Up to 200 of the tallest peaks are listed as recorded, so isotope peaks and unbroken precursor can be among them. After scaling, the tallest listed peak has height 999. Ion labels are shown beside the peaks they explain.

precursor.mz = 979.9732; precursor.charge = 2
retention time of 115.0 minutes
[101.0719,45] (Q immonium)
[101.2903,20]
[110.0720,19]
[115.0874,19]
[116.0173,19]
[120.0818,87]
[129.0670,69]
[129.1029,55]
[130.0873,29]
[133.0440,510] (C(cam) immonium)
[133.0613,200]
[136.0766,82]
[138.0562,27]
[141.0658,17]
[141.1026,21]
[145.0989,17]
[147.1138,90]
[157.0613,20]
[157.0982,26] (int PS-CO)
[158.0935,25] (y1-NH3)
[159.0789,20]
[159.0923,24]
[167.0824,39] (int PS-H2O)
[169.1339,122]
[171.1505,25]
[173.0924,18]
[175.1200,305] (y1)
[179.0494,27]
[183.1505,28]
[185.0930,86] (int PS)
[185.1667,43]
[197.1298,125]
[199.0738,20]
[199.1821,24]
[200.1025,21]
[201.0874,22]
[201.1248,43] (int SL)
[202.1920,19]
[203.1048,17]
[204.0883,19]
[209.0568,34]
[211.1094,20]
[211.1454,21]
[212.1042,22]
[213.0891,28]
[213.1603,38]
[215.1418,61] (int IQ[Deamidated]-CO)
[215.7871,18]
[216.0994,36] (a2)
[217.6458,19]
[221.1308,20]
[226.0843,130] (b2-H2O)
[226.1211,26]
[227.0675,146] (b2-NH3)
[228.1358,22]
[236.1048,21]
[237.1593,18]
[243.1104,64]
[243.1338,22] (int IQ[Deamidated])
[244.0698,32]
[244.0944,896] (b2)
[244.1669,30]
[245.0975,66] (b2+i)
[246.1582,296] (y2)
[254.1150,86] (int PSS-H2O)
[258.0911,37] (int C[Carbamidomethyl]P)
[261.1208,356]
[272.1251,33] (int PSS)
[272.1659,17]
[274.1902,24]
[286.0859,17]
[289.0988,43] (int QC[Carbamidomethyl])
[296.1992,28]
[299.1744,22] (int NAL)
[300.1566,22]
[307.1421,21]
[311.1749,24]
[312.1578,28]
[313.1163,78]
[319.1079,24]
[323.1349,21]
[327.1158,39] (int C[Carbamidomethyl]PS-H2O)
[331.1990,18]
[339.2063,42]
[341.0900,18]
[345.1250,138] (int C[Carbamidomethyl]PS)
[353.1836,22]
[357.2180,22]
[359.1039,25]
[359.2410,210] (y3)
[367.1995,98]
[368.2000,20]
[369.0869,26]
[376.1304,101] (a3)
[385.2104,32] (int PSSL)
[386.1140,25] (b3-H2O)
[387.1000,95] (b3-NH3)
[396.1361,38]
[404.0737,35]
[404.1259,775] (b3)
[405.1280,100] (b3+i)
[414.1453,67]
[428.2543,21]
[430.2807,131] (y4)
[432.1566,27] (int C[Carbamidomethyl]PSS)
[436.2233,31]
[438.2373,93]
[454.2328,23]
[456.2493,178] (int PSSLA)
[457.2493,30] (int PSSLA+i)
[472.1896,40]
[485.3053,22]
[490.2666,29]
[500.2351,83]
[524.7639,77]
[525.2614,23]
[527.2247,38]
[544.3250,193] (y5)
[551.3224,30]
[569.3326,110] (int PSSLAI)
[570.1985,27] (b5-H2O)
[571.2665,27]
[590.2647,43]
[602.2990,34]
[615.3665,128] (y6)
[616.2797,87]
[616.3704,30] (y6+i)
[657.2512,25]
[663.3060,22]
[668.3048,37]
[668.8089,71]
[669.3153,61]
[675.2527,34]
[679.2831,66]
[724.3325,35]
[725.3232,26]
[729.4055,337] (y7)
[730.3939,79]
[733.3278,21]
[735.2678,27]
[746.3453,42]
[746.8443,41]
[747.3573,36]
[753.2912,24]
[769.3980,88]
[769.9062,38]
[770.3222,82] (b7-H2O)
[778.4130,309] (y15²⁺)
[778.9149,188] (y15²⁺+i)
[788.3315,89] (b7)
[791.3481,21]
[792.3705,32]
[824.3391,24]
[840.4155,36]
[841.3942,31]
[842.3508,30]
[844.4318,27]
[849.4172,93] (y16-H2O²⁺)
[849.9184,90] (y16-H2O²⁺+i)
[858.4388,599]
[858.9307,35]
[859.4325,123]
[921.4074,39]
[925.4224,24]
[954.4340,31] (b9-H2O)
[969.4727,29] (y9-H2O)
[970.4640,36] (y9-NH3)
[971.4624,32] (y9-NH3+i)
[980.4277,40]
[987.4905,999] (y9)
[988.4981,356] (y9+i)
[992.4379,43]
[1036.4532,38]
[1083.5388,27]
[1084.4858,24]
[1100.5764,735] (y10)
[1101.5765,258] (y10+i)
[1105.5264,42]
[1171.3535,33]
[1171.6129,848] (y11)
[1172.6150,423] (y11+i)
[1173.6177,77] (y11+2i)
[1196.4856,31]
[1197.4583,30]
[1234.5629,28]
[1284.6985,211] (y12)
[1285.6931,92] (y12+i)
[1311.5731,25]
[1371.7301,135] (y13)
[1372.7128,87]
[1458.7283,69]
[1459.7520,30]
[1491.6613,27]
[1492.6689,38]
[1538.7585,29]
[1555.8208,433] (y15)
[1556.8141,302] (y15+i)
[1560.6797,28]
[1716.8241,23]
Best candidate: DQC[Carbamidomethyl]PSSLAIQ[Deamidated]ENANALAR, probability 95%
PTMs: carbamidomethylation on C3 and deamidation on Q10
Theoretical neutral mass: 1957.9164 Da
Precursor mass error: +7.9 ppm
Cleavages seen: 14 of 17
From protein: Fructose-bisphosphate aldolase B (ALDOB, P05062)
Location: 156-173
Order not shown by the fragments: D1-Q2, P4-S5, Q10-E11

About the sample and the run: Sampled organism(s): Homo sapiens. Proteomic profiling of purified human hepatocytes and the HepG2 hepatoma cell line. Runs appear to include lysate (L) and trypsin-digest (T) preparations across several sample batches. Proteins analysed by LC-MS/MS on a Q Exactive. Sample conditions: method: Q Exactive, LC-MS/MS. Fragment ions were generated by HCD.